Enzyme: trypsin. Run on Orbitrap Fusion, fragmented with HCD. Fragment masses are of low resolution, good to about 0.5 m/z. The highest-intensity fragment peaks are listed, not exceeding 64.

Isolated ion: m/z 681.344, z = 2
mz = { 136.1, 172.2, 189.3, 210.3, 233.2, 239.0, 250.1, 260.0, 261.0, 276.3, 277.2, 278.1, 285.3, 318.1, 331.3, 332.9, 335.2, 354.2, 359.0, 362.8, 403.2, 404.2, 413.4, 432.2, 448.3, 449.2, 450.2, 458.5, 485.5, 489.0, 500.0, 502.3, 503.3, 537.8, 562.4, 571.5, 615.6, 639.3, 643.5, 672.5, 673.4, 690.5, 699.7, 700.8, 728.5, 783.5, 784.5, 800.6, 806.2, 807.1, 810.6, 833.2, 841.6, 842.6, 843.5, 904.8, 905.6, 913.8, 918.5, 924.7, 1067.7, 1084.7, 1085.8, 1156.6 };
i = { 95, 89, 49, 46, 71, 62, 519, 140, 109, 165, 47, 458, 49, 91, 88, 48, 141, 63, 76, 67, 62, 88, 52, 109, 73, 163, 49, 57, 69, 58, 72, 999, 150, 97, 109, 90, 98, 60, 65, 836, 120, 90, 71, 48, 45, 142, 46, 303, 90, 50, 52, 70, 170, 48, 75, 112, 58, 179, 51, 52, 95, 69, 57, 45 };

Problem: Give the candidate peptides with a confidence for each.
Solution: NYGNLQGLPETR [secure]

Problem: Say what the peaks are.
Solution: y2 = 276.3, y4 = 502.3, y5 = 615.6, y7 = 800.6, y8 = 913.8, y10 = 1084.7, b2 = 278.1, b3 = 335.2, b4 = 449.2, b5 = 562.4, b6 = 690.5, y7-NH3 = 783.5, y10-NH3 = 1067.7, b2-H2O = 260.0, b3-NH3 = 318.1, b4-NH3 = 432.2, b8-NH3 = 843.5, a2 = 250.1, imm. Y = 136.1, b4 iso1 = 450.2, y4 iso1 = 503.3, y7-NH3 iso1 = 784.5, y10 iso1 = 1085.8

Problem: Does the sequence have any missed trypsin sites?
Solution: Zero.

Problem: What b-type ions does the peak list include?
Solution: b2, b3, b4, b5 and b6.